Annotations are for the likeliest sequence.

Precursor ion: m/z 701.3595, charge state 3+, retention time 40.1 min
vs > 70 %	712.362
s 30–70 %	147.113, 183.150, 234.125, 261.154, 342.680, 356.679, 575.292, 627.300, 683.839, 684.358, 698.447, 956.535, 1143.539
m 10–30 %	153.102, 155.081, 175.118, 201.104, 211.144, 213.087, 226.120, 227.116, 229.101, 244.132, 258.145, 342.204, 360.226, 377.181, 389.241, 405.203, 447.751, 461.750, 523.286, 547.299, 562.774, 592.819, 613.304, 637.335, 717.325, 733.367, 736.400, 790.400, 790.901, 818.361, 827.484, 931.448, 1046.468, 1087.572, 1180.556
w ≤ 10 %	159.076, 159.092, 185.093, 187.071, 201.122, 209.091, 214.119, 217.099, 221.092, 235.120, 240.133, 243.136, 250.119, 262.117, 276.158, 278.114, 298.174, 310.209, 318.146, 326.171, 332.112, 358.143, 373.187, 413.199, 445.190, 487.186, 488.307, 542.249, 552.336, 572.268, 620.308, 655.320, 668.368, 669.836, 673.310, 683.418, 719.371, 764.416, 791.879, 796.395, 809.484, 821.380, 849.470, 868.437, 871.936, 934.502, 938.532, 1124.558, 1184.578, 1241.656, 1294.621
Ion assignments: 147.113 y1 +K | 261.154 y2 +N | 360.226 y3 +V | 523.286 y4 +Y | 637.335 y5 +N | 736.400 y6 +V | 849.470 y7 +L | 575.292 b5 | 712.362 b6 +H | 356.679 b6++ | 405.203 b7++ +P | 461.750 b8++ +L | 1124.558 b10 +SD | 562.774 b10++ | 627.300 b11++ +E | 683.839 b12++ +L | 733.367 b13++ +V | 790.400 b14++ +N | 871.936 b15++ +Y | 244.132 y2-NH3 | 620.308 y5-NH3 | 719.371 y6-NH3 | 227.116 b2-NH3 | 547.299 a5 | 684.358 a6 | 298.174 internal PLS | 342.204 internal ELV | 377.181 internal VNY | 445.190 internal LSDE | 542.249 internal PLSDE | 790.901 b14++ M+1
Peptide call: SRPSFHPLSDELVNYVNK
Assignment confidence: 0.99
Mods: none
Precursor mass error: -1.2 ppm
Bonds covered: 12 of 17
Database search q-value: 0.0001
Protein: Cathepsin B (CTSB, P07858)
Position in protein: 19-36
Organism: Homo sapiens
Measured neutral mass: 2101.057 Da

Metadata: Source species: Homo sapiens. Conditions of this sample: material: seminal plasma; clinical group: healthy normozoospermic fertile. The digesting enzyme was trypsin. Spectra from Q Exactive HF.